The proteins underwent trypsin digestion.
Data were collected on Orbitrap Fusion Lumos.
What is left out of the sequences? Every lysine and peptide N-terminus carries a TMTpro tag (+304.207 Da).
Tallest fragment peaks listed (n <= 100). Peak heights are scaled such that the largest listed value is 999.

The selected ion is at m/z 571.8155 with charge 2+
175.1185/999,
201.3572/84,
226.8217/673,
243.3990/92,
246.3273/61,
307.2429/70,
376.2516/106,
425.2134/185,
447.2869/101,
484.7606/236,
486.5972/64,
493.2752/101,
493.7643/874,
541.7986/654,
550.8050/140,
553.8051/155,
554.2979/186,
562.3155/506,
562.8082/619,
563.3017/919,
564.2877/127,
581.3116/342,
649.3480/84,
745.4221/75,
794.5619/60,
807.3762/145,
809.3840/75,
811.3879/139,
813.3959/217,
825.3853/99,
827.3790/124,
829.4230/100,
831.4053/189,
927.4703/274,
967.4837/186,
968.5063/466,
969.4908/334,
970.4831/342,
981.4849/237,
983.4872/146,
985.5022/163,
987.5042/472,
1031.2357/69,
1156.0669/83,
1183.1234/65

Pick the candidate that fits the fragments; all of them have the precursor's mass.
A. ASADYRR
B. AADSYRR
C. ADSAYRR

Option B: AADSYRR. Matches among the b and y ions: 5 for A, 8 for B and 5 for C.

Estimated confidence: high
Peak assignments: 175.12 [y1]; 581.31 [y4]; 376.25 [b1]; 447.29 [b2]; 562.32 [b3]; 649.35 [b4]; 968.51 [b6]; 484.76 [b6++]; 564.29 [y4-NH3]; 562.81 [precursor-H2O++]; 563.30 [precursor-NH3++]